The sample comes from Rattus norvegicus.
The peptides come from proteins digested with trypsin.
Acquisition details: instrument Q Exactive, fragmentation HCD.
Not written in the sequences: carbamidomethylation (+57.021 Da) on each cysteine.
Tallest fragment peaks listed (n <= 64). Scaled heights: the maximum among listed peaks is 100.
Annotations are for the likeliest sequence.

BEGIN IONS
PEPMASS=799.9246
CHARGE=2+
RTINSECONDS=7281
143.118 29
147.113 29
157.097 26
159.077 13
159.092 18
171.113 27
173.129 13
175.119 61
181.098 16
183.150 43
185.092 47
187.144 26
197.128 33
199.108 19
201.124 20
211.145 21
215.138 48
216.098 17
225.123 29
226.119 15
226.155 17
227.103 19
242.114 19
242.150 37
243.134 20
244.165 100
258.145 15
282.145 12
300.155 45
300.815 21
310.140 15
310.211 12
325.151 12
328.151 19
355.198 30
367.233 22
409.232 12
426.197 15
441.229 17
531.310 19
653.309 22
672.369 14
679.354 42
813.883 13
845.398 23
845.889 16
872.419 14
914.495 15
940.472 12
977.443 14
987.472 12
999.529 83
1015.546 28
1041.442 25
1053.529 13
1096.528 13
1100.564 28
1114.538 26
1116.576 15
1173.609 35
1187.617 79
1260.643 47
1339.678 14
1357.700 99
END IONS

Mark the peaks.
147.113 [y1]; 159.092 [Imm-W]; 226.155 [y2-H2O]; 242.114 [internal PSG]; 242.150 [b3]; 244.165 [y2]; 355.198 [y3-H2O]; 672.369 [y5]; 679.354 [y12²⁺]; 914.495 [y7]; 1015.546 [y8]; 1116.576 [y9]; 1173.609 [y10]; 1260.643 [y11]; 1339.678 [y12-H2O]; 1357.700 [y12]

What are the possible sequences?
GALPSGTTIEWLEPK
Match confidence: confident, 99%

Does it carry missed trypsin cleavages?
Zero.